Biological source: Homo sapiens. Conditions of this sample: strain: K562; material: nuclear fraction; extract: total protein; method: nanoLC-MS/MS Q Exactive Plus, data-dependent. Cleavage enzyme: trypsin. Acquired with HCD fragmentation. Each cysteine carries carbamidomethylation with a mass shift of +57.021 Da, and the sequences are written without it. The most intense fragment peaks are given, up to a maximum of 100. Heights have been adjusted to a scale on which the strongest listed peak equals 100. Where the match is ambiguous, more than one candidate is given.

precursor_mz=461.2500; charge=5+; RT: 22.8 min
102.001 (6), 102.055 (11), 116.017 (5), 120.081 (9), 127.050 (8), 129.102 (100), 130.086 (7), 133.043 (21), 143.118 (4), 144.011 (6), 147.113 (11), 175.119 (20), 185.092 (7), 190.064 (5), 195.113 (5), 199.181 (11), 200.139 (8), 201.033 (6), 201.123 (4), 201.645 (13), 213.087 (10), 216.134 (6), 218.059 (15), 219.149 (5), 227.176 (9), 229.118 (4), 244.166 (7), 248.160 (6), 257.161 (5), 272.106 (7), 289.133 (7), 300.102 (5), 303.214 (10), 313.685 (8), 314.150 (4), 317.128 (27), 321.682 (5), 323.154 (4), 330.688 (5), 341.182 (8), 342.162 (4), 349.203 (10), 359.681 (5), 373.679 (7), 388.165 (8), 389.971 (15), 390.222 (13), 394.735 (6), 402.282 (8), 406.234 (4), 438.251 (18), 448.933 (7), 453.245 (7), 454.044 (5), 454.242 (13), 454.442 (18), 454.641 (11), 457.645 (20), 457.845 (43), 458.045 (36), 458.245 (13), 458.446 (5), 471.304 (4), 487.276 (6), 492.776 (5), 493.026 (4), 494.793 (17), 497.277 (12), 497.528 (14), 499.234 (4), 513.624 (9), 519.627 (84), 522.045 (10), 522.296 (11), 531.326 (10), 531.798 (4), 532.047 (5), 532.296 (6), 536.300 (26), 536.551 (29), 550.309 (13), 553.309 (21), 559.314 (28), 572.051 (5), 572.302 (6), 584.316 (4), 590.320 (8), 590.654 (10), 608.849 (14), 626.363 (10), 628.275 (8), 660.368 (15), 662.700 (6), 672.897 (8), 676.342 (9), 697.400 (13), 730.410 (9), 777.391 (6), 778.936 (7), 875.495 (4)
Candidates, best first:
1. CGVAKETPDKVELSKEEVKR: 0.90
PTMs: only the fixed ones | Precursor error: +6.0 ppm | Cleavages seen: 17 of 19 | Source protein: Periodic tryptophan protein 1 homolog (PWP1, Q13610) | Position in protein: 15-34 | Protein's organism: Homo sapiens | Neutral mass: 2301.214 Da | Order not fixed by the main ion series: C1-G2, K5-E6
Peak labels: 175.119 [y1] | 303.214 [y2] | 402.282 [y3] | 201.645 [y3(2+)] | 531.326 [y4] | 660.368 [y5] | 330.688 [y5(2+)] | 394.735 [y6(2+)] | 875.495 [y7] | 438.251 [y7(2+)] | 494.793 [y8(2+)] | 559.314 [y9(2+)] | 608.849 [y10(2+)] | 406.234 [y10(3+)] | 672.897 [y11(2+)] | 448.933 [y11(3+)] | 730.410 [y12(2+)] | 487.276 [y12(3+)] | 778.936 [y13(2+)] | 519.627 [y13(3+)] | 553.309 [y14(3+)] | 662.700 [y17(3+)] | 218.059 [b2] | 317.128 [b3] | 388.165 [b4] | 323.154 [b6(2+)] | 373.679 [b7(2+)] | 257.161 [y4-18(2+)] | 321.682 [y5-18(2+)] | 550.309 [y9-18(2+)] | 499.234 [b5-17] | 628.275 [b6-17] | 314.150 [b6-18(2+)] | 133.043 [a1] | 190.064 [a2] | 289.133 [a3] | 457.645 [prec-18(5+)] | 457.845 [prec-17(5+)] | 185.092 [internal PD-28] | 200.139 [internal AK] | 201.123 [internal LS] | 213.087 [internal PD] | 216.134 [internal SK] | 229.118 [internal VE] | 341.182 [internal PDK] | 102.055 [imm E] | 458.045 [prec-17(5+) 13C] | 458.245 [prec-17(5+) 13C2] | 458.446 [prec-17(5+) 13C3]